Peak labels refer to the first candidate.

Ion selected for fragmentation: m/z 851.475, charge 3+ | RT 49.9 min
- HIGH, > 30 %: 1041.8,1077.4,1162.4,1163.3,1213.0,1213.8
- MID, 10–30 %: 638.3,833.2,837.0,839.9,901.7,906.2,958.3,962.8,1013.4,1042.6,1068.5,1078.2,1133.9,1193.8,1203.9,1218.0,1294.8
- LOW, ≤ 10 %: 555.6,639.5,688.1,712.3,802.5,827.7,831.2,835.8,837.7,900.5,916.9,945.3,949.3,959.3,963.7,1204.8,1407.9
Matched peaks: [(638.3, "y5"), (712.3, "y12++"), (906.2, "y15++"), (962.8, "y16++"), (1013.4, "y17++"), (1041.8, "y18++"), (1077.4, "y19++"), (1133.9, "y20++"), (1162.4, "y21++"), (1213.0, "y22++"), (900.5, "b17++"), (958.3, "b18++"), (949.3, "b18-H2O++"), (639.5, "y5 13C")]
Best candidate: KTGIAGTLFLQALESRLDNSVYR
Match probability: 99%
Calculated monoisotopic mass: 2551.3758 Da; Matched intensity: 60%; Bond coverage: 11 of 22; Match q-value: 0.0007; From protein: Small ribosomal subunit protein uS4 (rpsD, Q4A9B0); Protein positions: 80-102; Organism: Mesomycoplasma hyopneumoniae; Precursor neutral mass: 2551.403 Da; Order not shown by the fragments: F9-Q11, A12-L17, N19-R23

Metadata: Organisms in this study: Mesomycoplasma hyopneumoniae J and Mesomycoplasma hyopneumoniae 7448. Protein digestion was performed with trypsin. Acquisition: CID on LTQ Orbitrap Elite. Fragment m/z values are accurate only to about 0.5.